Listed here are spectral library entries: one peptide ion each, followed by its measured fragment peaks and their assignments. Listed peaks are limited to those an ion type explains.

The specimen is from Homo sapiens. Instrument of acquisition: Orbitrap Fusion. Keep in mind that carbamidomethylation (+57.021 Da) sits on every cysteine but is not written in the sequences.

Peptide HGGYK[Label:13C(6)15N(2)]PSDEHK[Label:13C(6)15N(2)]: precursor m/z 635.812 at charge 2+
137.116 47 y1-H2O
155.127 17 y1
167.092 13 a2
195.088 100 b2
234.099 11 b3-H2O
249.098 10 internal-EH-H2O
252.109 17 b3
267.109 17 internal-EH
274.175 24 y2-H2O
292.187 43 y2
382.140 4 internal-DEH
387.179 25 a4
403.219 20 y3-H2O
415.173 33 b4
421.230 23 y3
429.164 9 internal-PSDE
551.283 38 b5
558.754 53 b10++
566.226 15 internal-PSDEH
567.281 18 y10++
626.807 52 prec-H2O++
702.332 27 y6-H2O
703.324 7 y6-H2O isotope
720.342 69 y6
850.395 33 b8
856.448 15 y7
951.448 12 a9
961.435 10 b9-H2O
979.440 45 b9
1058.532 7 y9-H2O
1076.537 35 y9
1116.509 12 b10
1133.556 50 y10
ID confidence: confident

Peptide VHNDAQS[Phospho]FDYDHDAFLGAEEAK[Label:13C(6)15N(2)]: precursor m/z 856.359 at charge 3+
120.081 4 F immonium
136.076 7 Y immonium
137.117 16 y1-H2O
155.127 18 y1
208.154 4 y2-H2O
209.140 21 a2
226.165 34 y2
230.078 7 internal-ND
237.135 100 b2
252.109 8 internal-HN
253.094 6 internal-DH
301.115 6 internal-NDA
337.198 11 y3-H2O
351.179 13 b3
355.208 11 y3
367.138 6 internal-HND
466.208 10 b4
484.250 9 y4
537.243 10 b5
555.288 7 y5
598.298 13 y11++
612.311 28 y6
665.304 6 b6
725.394 17 y7
737.341 8 y13++
763.801 8 b13-H3PO4++
799.319 8 b14-H3PO4++
823.337 8 y21+++
868.392 5 y15++
872.464 16 y8
872.852 5 b15-H3PO4++
902.902 8 y16-H3PO4++
943.500 21 y9
957.914 8 b17-H3PO4++
958.417 14 b17-H3PO4++ isotope
993.430 5 b18-H3PO4++
996.417 7 b9-H3PO4
1002.451 11 y18-H3PO4++
1007.408 4 y17-NH3++
1058.521 19 y10
1059.961 6 y19-H3PO4++
1060.478 11 y19-H3PO4++ isotope
1060.964 8 y19-H3PO4++ 2nd isotope
1116.984 26 y20-H3PO4++
1195.583 9 y11
1310.610 5 y12
ID confidence: confident

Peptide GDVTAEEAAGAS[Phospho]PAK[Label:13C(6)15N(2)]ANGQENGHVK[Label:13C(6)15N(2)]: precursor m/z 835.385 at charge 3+
137.117 100 y1-H2O
145.098 30 internal-TA-CO
173.056 19 b2
173.093 43 internal-TA
183.113 21 internal-VT-H2O
201.088 26 internal-AE
201.124 40 internal-VT
254.197 22 y2
259.094 18 internal-EE
272.125 49 b3
302.137 23 internal-TAE
305.208 17 internal-PAK[Label:13C(6)15N(2)]
330.132 29 internal-AEE
355.164 65 b4-H2O
373.174 70 b4
391.256 22 y3
426.200 42 b5-H2O
444.212 27 b5
448.278 24 y4
555.244 23 b6-H2O
562.321 31 y5
573.255 19 b6
674.858 17 y13-NH3++
683.367 90 y13++
691.356 24 y6
717.875 33 y14-H3PO4++
753.394 25 y15-H3PO4++
781.906 80 y16-H3PO4++
817.425 95 y17-H3PO4++
830.895 39 y16++
852.944 83 y18-H3PO4++
866.415 35 y17++
876.441 40 y8
901.931 35 y18++
917.464 64 y19-H3PO4++
957.444 23 y19-H2O++
981.985 81 y20-H3PO4++
990.483 54 y9
1017.503 78 y21-H3PO4++
1021.968 27 y20-H2O++
1030.976 21 y20++
1044.505 19 y10-NH3
1061.524 99 y10
1066.492 33 y21++
1068.026 62 y22-H3PO4++
1117.018 20 y22++
1197.633 30 y11
1365.718 49 y13
ID confidence: confident